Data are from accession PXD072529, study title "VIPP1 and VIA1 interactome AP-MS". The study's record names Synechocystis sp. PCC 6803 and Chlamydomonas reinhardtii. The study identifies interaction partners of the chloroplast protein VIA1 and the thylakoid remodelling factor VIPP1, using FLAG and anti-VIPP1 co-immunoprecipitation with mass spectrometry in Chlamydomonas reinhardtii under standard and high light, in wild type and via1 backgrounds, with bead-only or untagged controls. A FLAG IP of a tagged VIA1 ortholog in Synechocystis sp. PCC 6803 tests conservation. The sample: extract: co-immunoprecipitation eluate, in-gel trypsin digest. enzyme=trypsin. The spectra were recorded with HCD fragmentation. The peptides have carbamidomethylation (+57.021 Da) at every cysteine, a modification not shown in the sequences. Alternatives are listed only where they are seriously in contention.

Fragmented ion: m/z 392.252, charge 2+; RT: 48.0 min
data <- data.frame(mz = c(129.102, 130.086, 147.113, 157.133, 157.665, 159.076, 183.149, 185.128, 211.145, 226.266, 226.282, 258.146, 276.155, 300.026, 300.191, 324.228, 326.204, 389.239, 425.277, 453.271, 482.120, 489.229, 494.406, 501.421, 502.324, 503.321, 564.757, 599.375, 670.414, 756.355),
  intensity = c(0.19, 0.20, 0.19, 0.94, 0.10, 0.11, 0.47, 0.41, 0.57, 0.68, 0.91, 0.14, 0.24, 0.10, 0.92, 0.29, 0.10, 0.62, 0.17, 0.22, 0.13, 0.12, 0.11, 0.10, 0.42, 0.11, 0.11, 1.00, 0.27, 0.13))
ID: LAPLLEK
Confidence in the match: 99%
Next best: none close
Modified residues: none | Chemical formula: C37H66N8O10 | Calculated mass: 782.4902 Da | Bond coverage: 6 of 6 | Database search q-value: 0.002 | Source protein: Eukaryotic translation initiation factor 3 subunit A (CHLRE_13g564250v5, A0A2K3CZ51) | Position in protein: 424-430 | Organism: Chlamydomonas reinhardtii
Annotated peaks: 147.113 [y1] | 276.155 [y2] | 389.239 [y3] | 502.324 [y4] | 599.375 [y5] | 300.191 [y5(2+)] | 670.414 [y6] | 185.128 [b2] | 129.102 [y1-H2O] | 130.086 [y1-NH3] | 258.146 [y2-H2O] | 157.133 [a2] | 183.149 [PL-CO internal] | 211.145 [PL internal] | 324.228 [PLL internal] | 453.271 [PLLE internal]